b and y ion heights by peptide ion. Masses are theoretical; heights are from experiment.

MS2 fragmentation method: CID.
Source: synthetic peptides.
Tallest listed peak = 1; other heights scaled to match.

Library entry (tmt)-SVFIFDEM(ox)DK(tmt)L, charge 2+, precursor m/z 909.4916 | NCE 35
#1 317.202	0.07 (b1)
#2 416.271	0.11 (b2)
#3 489.360	0.65 (y2)
#4 498.249	0.02 (y6^2)
#5 563.339	0.23 (b3)
#6 571.784	0.02 (y7^2)
#7 604.387	0.04 (y3)
#8 628.326	0.01 (y8^2)
#9 676.423	0.26 (b4)
#10 701.860	0.03 (y9^2)
#11 751.422	0.09 (y4)
#12 823.492	0.19 (b5)
#13 843.944	1.00 (b10^2)
#14 880.465	0.46 (y5)
#15 938.518	0.51 (b6)
#16 995.492	0.08 (y6)
#17 1067.561	0.09 (b7)
#18 1142.560	0.17 (y7)
#19 1214.596	0.03 (b8)
#20 1255.644	0.07 (y8)
#21 1329.623	0.30 (b9)
#22 1402.713	0.09 (y9)
#23 1501.781	0.04 (y10)

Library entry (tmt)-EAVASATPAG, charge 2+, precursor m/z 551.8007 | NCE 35
#1 244.129	0.43 (y3)
#2 345.177	0.08 (y4)
#3 416.214	0.02 (y5)
#4 430.250	0.10 (b2)
#5 503.246	0.03 (y6)
#6 529.318	0.24 (b3)
#7 574.283	0.01 (y7)
#8 600.355	0.03 (b4)
#9 687.387	0.02 (b5)
#10 758.425	0.12 (b6)
#11 859.472	1.00 (b7)

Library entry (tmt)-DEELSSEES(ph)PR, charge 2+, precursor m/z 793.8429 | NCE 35
#1 272.172	0.54 (y2)
#2 345.197	0.15 (b1)
#3 436.163	0.03 (y7^2)
#4 439.170	0.08 (y3)
#5 474.240	0.08 (b2)
#6 557.227	0.01 (y9^2)
#7 568.213	0.03 (y4)
#8 603.282	0.26 (b3)
#9 621.748	0.06 (y10^2)
#10 697.255	0.08 (y5)
#11 716.366	0.25 (b4)
#12 784.287	1.00 (y6)
#13 803.398	0.09 (b5)
#14 871.319	0.05 (y7)
#15 890.430	0.06 (b6)
#16 984.403	0.10 (y8)
#17 1019.473	0.27 (b7)
#18 1113.446	0.06 (y9)
#19 1148.516	0.17 (b8)
#20 1242.489	0.05 (y10)
#21 1315.514	0.07 (b9)
#22 1412.567	0.02 (b10)

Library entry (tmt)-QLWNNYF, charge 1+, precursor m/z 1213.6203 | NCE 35
#1 358.229	0.13 (b1)
#2 443.193	0.03 (y3)
#3 471.313	0.26 (b2)
#4 657.392	0.32 (b3)
#5 743.315	0.04 (y5)
#6 771.435	0.38 (b4)
#7 856.399	0.20 (y6)
#8 885.478	0.70 (b5)
#9 1048.541	1.00 (b6)

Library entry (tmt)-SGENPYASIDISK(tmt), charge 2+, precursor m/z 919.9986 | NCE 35
#1 317.202	0.05 (b1)
#2 374.224	0.05 (b2)
#3 376.276	0.19 (y1)
#4 463.308	0.31 (y2)
#5 503.266	0.41 (b3)
#6 576.392	1.00 (y3)
#7 617.309	0.69 (b4)
#8 691.419	0.34 (y4)
#9 714.362	0.07 (b5)
#10 804.503	0.14 (y5)
#11 877.425	0.28 (b6)
#12 891.535	0.38 (y6)
#13 948.462	0.28 (b7)
#14 962.572	0.21 (y7)
#15 1035.495	0.13 (b8)
#16 1125.635	0.07 (y8)
#17 1148.578	0.09 (b9)
#18 1222.688	0.59 (y9)
#19 1263.605	0.87 (b10)
#20 1336.731	0.28 (y10)
#21 1376.690	0.16 (b11)
#22 1463.722	0.10 (b12)
#23 1465.774	0.05 (y11)
#24 1522.795	0.06 (y12)

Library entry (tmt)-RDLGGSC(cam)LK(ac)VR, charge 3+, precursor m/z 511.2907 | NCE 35
#1 175.119	0.15 (y1)
#2 193.639	0.10 (b1^2)
#3 222.650	0.01 (y3^2)
#4 251.153	0.48 (b2^2)
#5 274.187	0.16 (y2)
#6 279.192	0.02 (y4^2)
#7 307.695	0.04 (b3^2)
#8 336.206	0.08 (b4^2)
#9 359.207	0.05 (y5^2)
#10 364.716	0.10 (b5^2)
#11 386.271	0.08 (b1)
#12 408.232	0.09 (b6^2)
#13 444.293	0.59 (y3)
#14 459.745	0.02 (y8^2)
#15 488.248	0.11 (b7^2)
#16 501.298	0.03 (b2)
#17 544.790	0.19 (b8^2)
#18 557.377	0.64 (y4)
#19 573.800	0.01 (y10^2)
#20 614.382	0.03 (b3)
#21 629.842	1.00 (b9^2)
#22 671.404	0.03 (b4)
#23 679.377	0.26 (b10^2)
#24 717.408	0.33 (y5)
#25 728.425	0.04 (b5)
#26 804.440	0.10 (y6)
#27 815.457	0.02 (b6)
#28 861.461	0.09 (y7)
#29 918.483	0.10 (y8)
#30 975.488	0.01 (b7)
#31 1031.567	0.21 (y9)
#32 1088.572	0.07 (b8)
#33 1146.594	0.02 (y10)
#34 1258.677	0.01 (b9)

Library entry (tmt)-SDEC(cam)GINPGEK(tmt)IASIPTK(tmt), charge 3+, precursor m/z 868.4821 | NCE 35
#1 317.202	0.01 (b1)
#2 376.276	0.15 (y1)
#3 432.229	0.21 (b2)
#4 477.323	0.04 (y2)
#5 561.272	0.08 (b3)
#6 574.376	1.00 (y3)
#7 658.439	0.20 (y8^2)
#8 687.460	0.12 (y4)
#9 721.302	0.06 (b4)
#10 722.961	0.05 (y9^2)
#11 751.471	0.04 (y10^2)
#12 774.492	0.20 (y5)
#13 778.324	0.12 (b5)
#14 799.998	0.68 (y11^2)
#15 823.416	0.49 (b11^2)
#16 845.529	0.32 (y6)
#17 857.019	0.09 (y12^2)
#18 879.958	0.16 (b12^2)
#19 891.408	0.16 (b6)
#20 913.561	0.03 (y13^2)
#21 915.477	0.44 (b13^2)
#22 942.072	0.07 (y14^2)
#23 958.613	0.42 (y7)
#24 1005.451	0.41 (b7)
#25 1015.535	0.48 (b15^2)
#26 1022.087	0.11 (y15^2)
#27 1064.061	0.01 (b16^2)
#28 1086.609	0.24 (y16^2)
#29 1114.585	0.06 (b17^2)
#30 1144.122	0.07 (y17^2)
#31 1159.525	0.02 (b9)
#32 1288.568	0.08 (b10)
#33 1315.871	0.01 (y8)
#34 1444.914	0.01 (y9)
#35 1598.988	0.03 (y11)

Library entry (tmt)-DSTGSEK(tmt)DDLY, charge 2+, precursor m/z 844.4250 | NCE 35
#1 345.197	0.05 (b1)
#2 432.229	0.01 (b2)
#3 533.277	0.01 (b3)
#4 582.319	0.04 (b7^2)
#5 590.298	0.02 (b4)
#6 639.833	0.34 (b8^2)
#7 677.330	0.02 (b5)
#8 697.346	1.00 (b9^2)
#9 753.888	0.18 (b10^2)
#10 806.373	0.05 (b6)
#11 882.477	0.04 (y5)
#12 1011.520	0.01 (y6)
#13 1098.552	0.01 (y7)
#14 1155.573	0.03 (y8)
#15 1256.621	0.02 (y9)
#16 1343.653	0.07 (y10)

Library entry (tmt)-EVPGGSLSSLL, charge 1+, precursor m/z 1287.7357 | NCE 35
#1 359.213	0.04 (b1)
#2 458.281	0.40 (b2)
#3 532.334	0.02 (y5)
#4 555.334	0.03 (b3)
#5 612.355	0.06 (b4)
#6 669.377	0.10 (b5)
#7 756.409	0.22 (b6)
#8 830.462	1.00 (y9)
#9 869.493	0.32 (b7)
#10 929.530	0.24 (y10)
#11 956.525	0.35 (b8)
#12 1043.557	0.50 (b9)
#13 1156.641	0.85 (b10)

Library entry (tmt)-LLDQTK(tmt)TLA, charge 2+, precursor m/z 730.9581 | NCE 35
#1 343.254	0.19 (b1)
#2 456.338	0.14 (b2)
#3 571.365	1.00 (b3)
#4 579.368	0.33 (b6^2)
#5 629.892	0.38 (b7^2)
#6 661.445	0.08 (y4)
#7 686.434	0.91 (b8^2)
#8 699.424	0.12 (b4)
#9 762.492	0.09 (y5)
#10 800.472	0.05 (b5)
#11 890.551	0.69 (y6)
#12 1005.578	0.24 (y7)
#13 1118.662	0.25 (y8)

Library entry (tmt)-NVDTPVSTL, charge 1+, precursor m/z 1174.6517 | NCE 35
#1 344.213	0.05 (b1)
#2 443.282	0.12 (b2)
#3 516.303	0.03 (y5)
#4 558.308	1.00 (b3)
#5 617.350	0.02 (y6)
#6 659.356	0.64 (b4)
#7 756.409	0.05 (b5)
#8 855.477	0.50 (b6)
#9 942.509	0.30 (b7)
#10 1043.557	0.46 (b8)

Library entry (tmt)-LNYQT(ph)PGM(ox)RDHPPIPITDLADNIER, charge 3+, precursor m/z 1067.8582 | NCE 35
#1 343.254	0.03 (b1)
#2 359.180	0.01 (y6^2)
#3 457.297	0.03 (b2)
#4 473.235	0.06 (y8^2)
#5 531.289	0.21 (y4)
#6 620.361	0.04 (b3)
#7 628.828	0.02 (y11^2)
#8 646.315	0.02 (y5)
#9 685.370	0.02 (y12^2)
#10 693.826	0.03 (b9^2)
#11 717.353	0.03 (y6)
#12 733.896	0.02 (y13^2)
#13 748.419	0.06 (b4)
#14 751.339	0.09 (b10^2)
#15 782.422	0.14 (y14^2)
#16 819.868	0.09 (b11^2)
#17 830.437	0.21 (y7)
#18 850.952	0.08 (y15^2)
#19 868.395	0.02 (b12^2)
#20 908.465	0.04 (y16^2)
#21 916.921	0.02 (b13^2)
#22 929.433	0.02 (b5)
#23 945.464	0.07 (y8)
#24 973.463	0.13 (b14^2)
#25 986.516	0.10 (y17^2)
#26 1021.990	0.12 (b15^2)
#27 1026.486	0.16 (b6)
#28 1046.511	1.00 (y9)
#29 1078.532	0.02 (b16^2)
#30 1083.507	0.03 (b7)
#31 1088.544	0.03 (y19^2)
#32 1129.056	0.12 (b17^2)
#33 1137.071	0.73 (y20^2)
#34 1159.595	0.02 (y10)
#35 1186.569	0.11 (b18^2)
#36 1227.578	0.02 (y21^2)
#37 1230.543	0.05 (b8)
#38 1243.111	0.03 (b19^2)
#39 1256.648	0.14 (y11)
#40 1278.630	0.04 (b20^2)
#41 1291.607	0.02 (y22^2)
#42 1336.143	0.08 (b21^2)
#43 1369.732	0.05 (y12)
#44 1373.139	0.05 (y23^2)
#45 1386.644	0.02 (b9)
#46 1393.165	0.02 (b22^2)
#47 1430.160	0.03 (y24^2)
#48 1449.707	0.01 (b23^2)
#49 1466.785	0.05 (y13)
#50 1501.671	0.04 (b10)
#51 1514.228	0.03 (b24^2)
#52 1563.838	0.11 (y14)
#53 1638.730	0.02 (b11)
#54 1700.897	0.07 (y15)